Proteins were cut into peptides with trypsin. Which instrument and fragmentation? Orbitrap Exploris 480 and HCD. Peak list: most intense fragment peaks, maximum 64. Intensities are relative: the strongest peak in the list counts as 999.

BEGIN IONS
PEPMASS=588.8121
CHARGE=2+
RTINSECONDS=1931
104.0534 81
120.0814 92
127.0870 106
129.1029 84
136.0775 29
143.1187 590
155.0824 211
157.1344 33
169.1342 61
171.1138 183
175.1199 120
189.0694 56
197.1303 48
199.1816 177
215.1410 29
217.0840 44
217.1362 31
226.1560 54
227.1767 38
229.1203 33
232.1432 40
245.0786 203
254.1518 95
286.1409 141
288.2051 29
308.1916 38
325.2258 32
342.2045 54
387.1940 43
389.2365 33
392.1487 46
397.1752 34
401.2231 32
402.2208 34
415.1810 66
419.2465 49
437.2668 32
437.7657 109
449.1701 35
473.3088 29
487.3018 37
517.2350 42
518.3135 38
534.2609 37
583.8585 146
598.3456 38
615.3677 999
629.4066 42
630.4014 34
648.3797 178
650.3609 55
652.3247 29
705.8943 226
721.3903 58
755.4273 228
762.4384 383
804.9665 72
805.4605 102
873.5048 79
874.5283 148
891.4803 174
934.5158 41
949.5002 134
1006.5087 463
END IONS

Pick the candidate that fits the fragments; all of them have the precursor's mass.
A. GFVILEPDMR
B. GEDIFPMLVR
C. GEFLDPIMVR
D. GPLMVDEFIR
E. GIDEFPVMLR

Result: E, GIDEFPVMLR. Count of matched b and y ions: 1 for A, 6 for B, 4 for C, 3 for D and 12 for E.

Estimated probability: 0.99
Assignments:
175.1199  y1
288.2051  y2
419.2465  y3
518.3135  y4
615.3677  y5
308.1916  y5^2
762.4384  y6
891.4803  y7
1006.5087  y8
171.1138  b2
286.1409  b3
415.1810  b4
402.2208  y3-NH3
598.3456  y5-NH3
397.1752  b4-H2O
143.1187  a2
169.1342  internal PV-CO
197.1303  internal PV
217.0840  internal DE-CO
229.1203  internal ID
245.0786  internal DE
392.1487  internal DEF
104.0534  imm(M)
120.0814  imm(F)